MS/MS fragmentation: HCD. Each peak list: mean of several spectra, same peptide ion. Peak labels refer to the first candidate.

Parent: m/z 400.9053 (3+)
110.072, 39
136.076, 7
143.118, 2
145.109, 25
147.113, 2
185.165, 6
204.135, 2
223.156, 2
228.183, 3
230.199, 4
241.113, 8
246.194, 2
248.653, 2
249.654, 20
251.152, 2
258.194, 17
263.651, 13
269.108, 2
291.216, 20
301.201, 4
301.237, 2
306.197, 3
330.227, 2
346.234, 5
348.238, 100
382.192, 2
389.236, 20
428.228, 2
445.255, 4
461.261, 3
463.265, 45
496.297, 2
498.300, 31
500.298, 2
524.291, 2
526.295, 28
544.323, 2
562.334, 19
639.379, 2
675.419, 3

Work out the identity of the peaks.
291.216 → y1
348.238 → y2
463.265 → y3
562.334 → y4
675.419 → y5
258.194 → b1
389.236 → b2
526.295 → b3
263.651 → b3^2
639.379 → b4
330.227 → y2-H2O
445.255 → y3-H2O
544.323 → y4-H2O
230.199 → a1
498.300 → a3
223.156 → internal HL-CO
241.113 → internal MH-CO
251.152 → internal HL
269.108 → internal MH
382.192 → internal MHL
110.072 → imm H
145.109 → intact tag

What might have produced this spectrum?
[+144.1021]-IMHLVDGK[+144.1021]
Certainty: 99%
Competing matches: none close

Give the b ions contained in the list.
b1, b2, b3 and b4.